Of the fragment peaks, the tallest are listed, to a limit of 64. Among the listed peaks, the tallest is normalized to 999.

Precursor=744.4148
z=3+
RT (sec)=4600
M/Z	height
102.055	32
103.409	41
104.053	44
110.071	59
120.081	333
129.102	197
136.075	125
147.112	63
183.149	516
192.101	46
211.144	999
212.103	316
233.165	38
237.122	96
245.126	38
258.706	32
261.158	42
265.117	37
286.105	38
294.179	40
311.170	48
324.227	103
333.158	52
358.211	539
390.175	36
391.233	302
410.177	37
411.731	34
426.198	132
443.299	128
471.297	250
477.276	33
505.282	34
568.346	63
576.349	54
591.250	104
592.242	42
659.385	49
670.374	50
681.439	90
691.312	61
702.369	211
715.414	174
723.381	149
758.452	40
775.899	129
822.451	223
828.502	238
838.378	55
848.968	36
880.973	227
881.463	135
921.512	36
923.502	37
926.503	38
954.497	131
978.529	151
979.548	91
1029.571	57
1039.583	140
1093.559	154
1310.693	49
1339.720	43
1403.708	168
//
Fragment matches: y1 +K (147.112) | y2 +F (294.179) | y3 +P (391.233) | y5 +GK (576.349) | y6 +M[+15.9949] (723.381) | y7 +V (822.451) | y7(2+) (411.731) | y8 +V (921.512) | y9 +G (978.529) | y10 +D (1093.559) | y13 +PNV (1403.708) | y13(2+) (702.369) | y14(2+) +F (775.899) | y16(2+) +PL (880.973) | y17(2+) +F (954.497) | b2 +IP (211.144) | b3 +I (324.227) | b4 +F (471.297) | b5 +P (568.346) | b6 +L (681.439) | b7 +F (828.502) | b9 +PN (1039.583) | b12 +VDG (1310.693) | y1-H2O (129.102) | y6-CH4SO (659.385) | y7-CH4SO (758.452) | y10-CH4SO (1029.571) | y13-CH4SO(2+) (670.374) | y16-CH4SO(2+) (848.968) | a2 (183.149) | a4 (443.299) | int PN (212.103) | int IF-CO (233.165) | int FP (245.126) | int IF (261.158) | int PNV (311.170) | int M[+15.9949]GK (333.158) | int PIF (358.211) | int PNVD (426.198) | int FPLF (505.282) | int PIFPLF (715.414) | immonium M (104.053) | immonium F (120.081)
First choice: IPIFPLFPNVDGVVM[+15.9949]GKPFK (99%)
Mods: oxidation on M15
Calculated monoisotopic mass: 2230.2224 Da
Intensity explained: 85%
From protein: EF-hand calcium-binding domain-containing protein 3 (EFCAB3, Q8N7B9)
Protein positions: 240-259
Protein's organism: Homo sapiens
Neutral mass: 2230.223 Da

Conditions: Sample origin: Homo sapiens. Sample conditions: material: ejaculated spermatozoa. Digestion enzyme: trypsin. The fragments were produced by HCD.